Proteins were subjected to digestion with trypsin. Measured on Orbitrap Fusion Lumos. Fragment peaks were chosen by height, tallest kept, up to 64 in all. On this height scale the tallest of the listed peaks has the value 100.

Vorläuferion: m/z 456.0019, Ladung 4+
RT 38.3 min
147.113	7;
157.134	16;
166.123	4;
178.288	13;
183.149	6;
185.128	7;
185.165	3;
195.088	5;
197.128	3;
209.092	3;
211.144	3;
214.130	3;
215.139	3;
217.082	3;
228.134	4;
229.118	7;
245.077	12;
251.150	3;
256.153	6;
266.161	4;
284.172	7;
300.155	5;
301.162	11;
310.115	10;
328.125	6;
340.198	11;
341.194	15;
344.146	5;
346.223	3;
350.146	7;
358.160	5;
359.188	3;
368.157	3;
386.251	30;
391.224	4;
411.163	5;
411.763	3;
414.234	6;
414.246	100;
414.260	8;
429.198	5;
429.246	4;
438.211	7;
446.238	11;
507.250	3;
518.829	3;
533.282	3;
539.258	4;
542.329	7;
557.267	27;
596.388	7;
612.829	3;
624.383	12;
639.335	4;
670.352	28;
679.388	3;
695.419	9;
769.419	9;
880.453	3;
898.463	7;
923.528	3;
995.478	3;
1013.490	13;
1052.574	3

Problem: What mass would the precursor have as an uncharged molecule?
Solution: Subtract 1.00728 from the m/z and multiply the result by 4: 1819.978 Da.

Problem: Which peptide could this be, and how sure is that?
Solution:
* RGSLPIALDEVITDGHK (confidence 0.99)

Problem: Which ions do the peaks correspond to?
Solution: y1 = 147.113; y2 = 284.172; y3 = 341.194; y5 = 557.267; y6 = 670.352; y7 = 769.419; y8 = 898.463; y9 = 1013.490; y9(2+) = 507.250; b2 = 214.130; b3 = 301.162; b4 = 414.246; b5(2+) = 256.153; b6 = 624.383; b7 = 695.419; b9 = 923.528; b10 = 1052.574; y2-H2O = 266.161; y4-H2O = 438.211; y5-H2O = 539.258; y8-H2O = 880.453; y9-H2O = 995.478; a4 = 386.251; a6 = 596.388; int. IA-CO = 157.134; int. LP-CO = 183.149; int. IA = 185.128; int. GH = 195.088; int. IT-H2O = 197.128; int. LP = 211.144; int. IT = 215.139; int. TD = 217.082; int. LD = 229.118; int. DE = 245.077; int. ALD = 300.155; int. DGH = 310.115; int. DEV = 344.146; int. LDE = 358.160; int. TDGH = 411.163; int. ALDE = 429.198; int. PIALDE = 639.335

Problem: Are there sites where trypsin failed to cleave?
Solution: 1 (after R1).

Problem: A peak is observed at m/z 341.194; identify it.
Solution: m/z 341.194, ion y3, the last 3 residues (GHK), charge 1+.

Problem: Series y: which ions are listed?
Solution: y1, y2, y3, y5, y6, y7, y8 and y9.

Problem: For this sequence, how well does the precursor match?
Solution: The expected m/z is 456.0021, making the error -0.4 ppm.